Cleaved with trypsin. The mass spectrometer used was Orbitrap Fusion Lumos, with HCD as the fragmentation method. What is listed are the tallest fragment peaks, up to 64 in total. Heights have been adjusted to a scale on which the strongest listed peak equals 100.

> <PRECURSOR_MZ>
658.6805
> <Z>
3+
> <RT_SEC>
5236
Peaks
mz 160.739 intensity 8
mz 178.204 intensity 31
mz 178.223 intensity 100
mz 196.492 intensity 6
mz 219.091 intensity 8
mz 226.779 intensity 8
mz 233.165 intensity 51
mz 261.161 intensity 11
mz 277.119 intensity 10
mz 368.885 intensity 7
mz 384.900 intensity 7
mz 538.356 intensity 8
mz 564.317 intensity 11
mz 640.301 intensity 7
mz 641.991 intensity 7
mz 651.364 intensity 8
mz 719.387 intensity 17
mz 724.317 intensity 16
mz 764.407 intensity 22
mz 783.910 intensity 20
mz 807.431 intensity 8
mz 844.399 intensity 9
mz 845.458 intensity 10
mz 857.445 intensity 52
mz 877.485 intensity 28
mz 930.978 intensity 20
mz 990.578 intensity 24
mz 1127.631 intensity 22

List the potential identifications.
1. LFFEFYHLLNYSRPK, probability 0.99

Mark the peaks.
a2: 233.165
b2: 261.161
int(FE): 277.119
y9++: 564.317
y11++: 719.387
y6: 764.407
y12++: 783.910
y13++: 857.445
y7: 877.485
y14++: 930.978
y8: 990.578
y9: 1127.631

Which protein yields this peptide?
DNA (cytosine-5)-methyltransferase 3B (DNMT3B, Q9UBC3), residues 671 to 685.

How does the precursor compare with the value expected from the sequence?
The calculated m/z equals 658.6806; accordingly, the error equals -0.1 ppm.